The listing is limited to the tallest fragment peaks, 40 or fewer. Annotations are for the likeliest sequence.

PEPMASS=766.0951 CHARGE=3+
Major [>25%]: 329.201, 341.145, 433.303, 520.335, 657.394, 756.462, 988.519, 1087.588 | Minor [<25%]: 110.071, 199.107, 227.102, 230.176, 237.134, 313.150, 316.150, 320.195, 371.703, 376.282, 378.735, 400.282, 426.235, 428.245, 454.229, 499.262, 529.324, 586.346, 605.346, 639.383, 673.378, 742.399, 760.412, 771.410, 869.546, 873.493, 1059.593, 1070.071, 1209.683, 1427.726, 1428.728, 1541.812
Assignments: y1 +K[TMT6plex] 376.282 | y2 +G 433.303 | y3 +S 520.335 | y4 +H 657.394 | y4^2+ 329.201 | y5 +V 756.462 | y5^2+ 378.735 | y6 +I 869.546 | y9 +PEN 1209.683 | y9^2+ 605.346 | b2 +[TMT6plex]-GI 400.282 | b3 +E 529.324 | b4 +G 586.346 | b5 +S 673.378 | b6 +S 760.412 | b7 +L 873.493 | b8 +D 988.519 | b9 +V 1087.588 | b12 +PEN 1427.726 | y4-18 639.383 | y4-18^2+ 320.195 | b6-18 742.399 | a9 1059.593 | int(PE-28) 199.107 | int(PE) 227.102 | int(VH) 237.134 | immonium H 110.071 | b12 isotope 1428.728
Best match: [TMT6plex]-GIEGSSLDVPENIVHSGK[TMT6plex], 99%
Precursor mass error: +6.9 ppm; Share of listed intensity explained: 83%; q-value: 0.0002; Protein: Nucleotide-binding protein YajQ (yajQ, P0A8E9)

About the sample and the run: Source species: Escherichia coli. Proteolytic enzyme: trypsin. Mass spectrometer Orbitrap Fusion, fragmentation HCD.